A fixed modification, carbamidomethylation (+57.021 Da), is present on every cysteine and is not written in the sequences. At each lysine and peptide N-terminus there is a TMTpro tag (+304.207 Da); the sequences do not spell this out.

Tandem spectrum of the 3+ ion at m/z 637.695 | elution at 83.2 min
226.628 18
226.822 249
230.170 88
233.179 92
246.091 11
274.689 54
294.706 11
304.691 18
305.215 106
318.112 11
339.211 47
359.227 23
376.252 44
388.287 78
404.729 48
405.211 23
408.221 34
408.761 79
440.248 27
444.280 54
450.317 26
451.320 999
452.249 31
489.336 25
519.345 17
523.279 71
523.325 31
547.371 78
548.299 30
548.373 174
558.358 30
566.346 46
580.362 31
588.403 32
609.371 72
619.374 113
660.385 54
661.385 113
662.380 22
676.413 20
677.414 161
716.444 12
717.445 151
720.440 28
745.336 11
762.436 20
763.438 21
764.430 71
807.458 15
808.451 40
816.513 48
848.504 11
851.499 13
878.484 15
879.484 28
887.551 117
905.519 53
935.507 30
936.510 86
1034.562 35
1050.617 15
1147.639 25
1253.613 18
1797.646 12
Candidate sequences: {"M(+15.99)ALQLEGQTALLFR": "90%"}
Modified residues: oxidation on M1; Elemental formula: C79[13C]7H144N20[15N]2O24S; Calculated mass: 1910.0620 Da; Backbone bonds with an ion: 6 of 13; Residues whose order the peaks leave open: A2-Q4, T9-R14
Peak assignments: 305.22 whole tag, 452.25 b1, 720.44 y6, 764.43 b4, 848.50 y7, 905.52 y8, 1034.56 y9, 1147.64 y10
Apparently also in the isolation window: IAVEVAYALPEK, charge 3, m/z 637.72; its peaks: 451.32 y1, 489.34 b2, 580.36 y2, 588.40 b3, 677.41 y3, 717.45 b4, 816.51 b5, 887.55 b6, 1050.62 b7

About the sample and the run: The peptides come from proteins digested with trypsin. What were the spectra measured on? Orbitrap Fusion Lumos.